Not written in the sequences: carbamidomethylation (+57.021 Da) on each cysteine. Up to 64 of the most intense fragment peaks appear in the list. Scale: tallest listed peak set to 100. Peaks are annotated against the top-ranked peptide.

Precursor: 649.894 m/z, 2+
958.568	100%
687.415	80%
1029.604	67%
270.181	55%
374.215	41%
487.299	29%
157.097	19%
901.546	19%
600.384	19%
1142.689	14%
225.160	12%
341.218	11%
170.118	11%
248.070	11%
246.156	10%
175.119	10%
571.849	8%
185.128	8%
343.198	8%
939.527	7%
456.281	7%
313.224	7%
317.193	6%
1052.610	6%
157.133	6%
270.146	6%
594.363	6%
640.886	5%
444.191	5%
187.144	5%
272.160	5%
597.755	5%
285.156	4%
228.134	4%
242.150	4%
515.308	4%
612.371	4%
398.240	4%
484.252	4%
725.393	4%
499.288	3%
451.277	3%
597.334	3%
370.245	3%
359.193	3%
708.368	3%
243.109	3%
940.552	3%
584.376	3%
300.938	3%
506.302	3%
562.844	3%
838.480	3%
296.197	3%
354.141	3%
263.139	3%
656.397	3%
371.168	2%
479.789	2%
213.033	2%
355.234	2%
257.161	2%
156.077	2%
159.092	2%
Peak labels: [(175.119, "y1"), (246.156, "y2"), (317.193, "y3"), (374.215, "y4"), (487.299, "y5"), (600.384, "y6"), (687.415, "y7"), (901.546, "y8"), (451.277, "y8++"), (958.568, "y9"), (479.789, "y9++"), (1029.604, "y10"), (515.308, "y10++"), (1142.689, "y11"), (571.849, "y11++"), (157.097, "b2"), (270.181, "b3"), (341.218, "b4"), (398.240, "b5"), (612.371, "b6"), (940.552, "y9-H2O"), (506.302, "y10-H2O++"), (594.363, "b6-H2O"), (313.224, "a4"), (370.245, "a5"), (584.376, "a6"), (640.886, "parent-H2O++"), (157.133, "LA-CO internal"), (185.128, "LA internal"), (242.150, "LAG internal"), (272.160, "GK(hib) internal"), (343.198, "AGK(hib) internal"), (355.234, "LLGA internal"), (359.193, "GK(hib)S internal"), (456.281, "LAGK(hib) internal")]
Peptide call: GVLAGK(hib)SLLGAAR (0.90)
Calculated monoisotopic mass: 1297.7718 Da
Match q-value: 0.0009
Order not shown by the fragments: G1-V2

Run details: Proteome-wide survey of lysine lactylation in the necrotrophic plant pathogen Botrytis cinerea. Mycelial proteins from a pooled set of cultures were digested, lactylated peptides were enriched with a pan anti-lactyllysine antibody and identified by LC-MS/MS; there is no comparison between conditions. Proteins were subjected to digestion with trypsin. The instrument was Q Exactive HF, and the fragmentation method was HCD.